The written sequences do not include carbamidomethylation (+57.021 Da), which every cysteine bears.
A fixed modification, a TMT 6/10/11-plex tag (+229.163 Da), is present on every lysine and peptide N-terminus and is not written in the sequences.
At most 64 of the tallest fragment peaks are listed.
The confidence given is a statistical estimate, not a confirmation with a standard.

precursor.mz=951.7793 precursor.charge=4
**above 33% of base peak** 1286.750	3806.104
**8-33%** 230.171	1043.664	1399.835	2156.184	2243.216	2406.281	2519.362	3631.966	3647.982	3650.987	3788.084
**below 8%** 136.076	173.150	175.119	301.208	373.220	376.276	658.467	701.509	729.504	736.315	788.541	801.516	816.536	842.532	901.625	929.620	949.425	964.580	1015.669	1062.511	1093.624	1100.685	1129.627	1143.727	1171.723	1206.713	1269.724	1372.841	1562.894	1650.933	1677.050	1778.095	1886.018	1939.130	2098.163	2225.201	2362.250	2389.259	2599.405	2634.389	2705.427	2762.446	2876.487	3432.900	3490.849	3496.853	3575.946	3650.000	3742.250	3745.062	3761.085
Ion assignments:
m/z 175.119: y1 +R
m/z 373.220: y3 +PT
m/z 801.516: y5 +AK
m/z 964.580: y6 +Y
m/z 1093.624: y7 +E
m/z 1206.713: y8 +I
m/z 1677.050: y10 +LK
m/z 1778.095: y11 +T
m/z 2098.163: y13 +CC
m/z 301.208: b1 +A
m/z 658.467: b2 +K
m/z 729.504: b3 +A
m/z 816.536: b4 +S
m/z 929.620: b5 +L
m/z 1043.664: b6 +N
m/z 1100.685: b7 +G
m/z 1171.723: b8 +A
m/z 1286.750: b9 +D
m/z 1399.835: b10 +I
m/z 1562.894: b11 +Y
m/z 2225.201: y15-NH3
m/z 1269.724: b9-NH3
m/z 701.509: a3
m/z 788.541: a4
m/z 901.625: a5
m/z 1015.669: a6
m/z 1143.727: a8
m/z 136.076: Imm-Y
m/z 230.171: whole tag
Assignment: AKASLNGADIYSGCCTLKIEYAKPTR (confidence 99%)
Calculated mass: 3803.0885 Da; Matched intensity: 40%; Bond coverage: 20 of 25; Protein match: Heterogeneous nuclear ribonucleoprotein L (HNRNPL, P14866); Protein's organism: Homo sapiens; Precursor neutral mass: 3803.088 Da; Order not shown by the fragments: S12-G13, L17-K18, A22-K23, P24-T25

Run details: Species: Homo sapiens. Sample details: strain: iPSC line with NKX2-1 GFP and SFTPC tdTomato reporters; material: iPSC-derived alveolar epithelial type 2 cells; genotype: doxycycline-inducible KRAS G12D in AAVS1; extract: whole proteome; tmt mix: doxycycline vs vehicle. Enzyme used for proteolysis: trypsin. The data come from Q Exactive HF-X. Peaks come from MaxQuant's processed lists, in which most multiply charged fragments are given as 1+.